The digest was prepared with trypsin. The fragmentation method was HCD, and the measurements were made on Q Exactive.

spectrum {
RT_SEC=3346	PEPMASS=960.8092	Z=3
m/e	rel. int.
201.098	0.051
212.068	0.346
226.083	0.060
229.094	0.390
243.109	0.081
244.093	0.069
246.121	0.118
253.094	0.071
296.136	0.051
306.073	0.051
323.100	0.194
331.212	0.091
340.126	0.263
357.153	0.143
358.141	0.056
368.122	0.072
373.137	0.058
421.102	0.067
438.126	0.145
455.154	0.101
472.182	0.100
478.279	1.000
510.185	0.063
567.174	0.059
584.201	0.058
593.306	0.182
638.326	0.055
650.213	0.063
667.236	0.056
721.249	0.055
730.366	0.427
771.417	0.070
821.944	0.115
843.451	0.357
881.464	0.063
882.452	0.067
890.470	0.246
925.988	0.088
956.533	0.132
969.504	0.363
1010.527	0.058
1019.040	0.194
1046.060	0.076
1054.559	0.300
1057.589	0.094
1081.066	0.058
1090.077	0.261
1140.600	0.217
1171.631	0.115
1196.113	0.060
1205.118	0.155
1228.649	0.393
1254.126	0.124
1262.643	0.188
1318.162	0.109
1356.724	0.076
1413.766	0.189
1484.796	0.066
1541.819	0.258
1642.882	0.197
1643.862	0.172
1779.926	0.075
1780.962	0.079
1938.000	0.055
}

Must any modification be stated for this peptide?
The answer is no.

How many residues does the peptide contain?
28 residues.

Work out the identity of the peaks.
| m/z | ion |
|---|---|
| 201.098 | a2 |
| 212.068 | b2-NH3 |
| 229.094 | b2 |
| 243.109 | internal NQ |
| 244.093 | internal QD |
| 253.094 | internal HD |
| 296.136 | internal SAH |
| 331.212 | y3 |
| 340.126 | b3-NH3 |
| 357.153 | b3 |
| 373.137 | internal QDE |
| 455.154 | b4-NH3 |
| 472.182 | b4 |
| 478.279 | y4 |
| 584.201 | b5-NH3 |
| 593.306 | y5 |
| 730.366 | y6 |
| 771.417 | y15^2+ |
| 821.944 | y16^2+ |
| 843.451 | y7 |
| 881.464 | y17-H2O^2+ |
| 890.470 | y17^2+ |
| 925.988 | y18^2+ |
| 956.533 | y8 |
| 969.504 | y19^2+ |
| 1010.527 | y20-NH3^2+ |
| 1019.040 | y20^2+ |
| 1054.559 | y21^2+ |
| 1057.589 | y9 |
| 1081.066 | y22-H2O^2+ |
| 1090.077 | y22^2+ |
| 1140.600 | y23^2+ |
| 1171.631 | y10 |
| 1196.113 | y24-H2O^2+ |
| 1205.118 | y24^2+ |
| 1228.649 | y11 |
| 1254.126 | y25-NH3^2+ |
| 1262.643 | y25^2+ |
| 1318.162 | y26-NH3^2+ |
| 1413.766 | y13 |
| 1484.796 | y14 |
| 1541.819 | y15 |
| 1642.882 | y16 |
| 1779.926 | y17 |
| 1938.000 | y19 |

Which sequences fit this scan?
NNQDETAAVSAHTGAGKGNTIIHDFGVR
ID confidence: 99%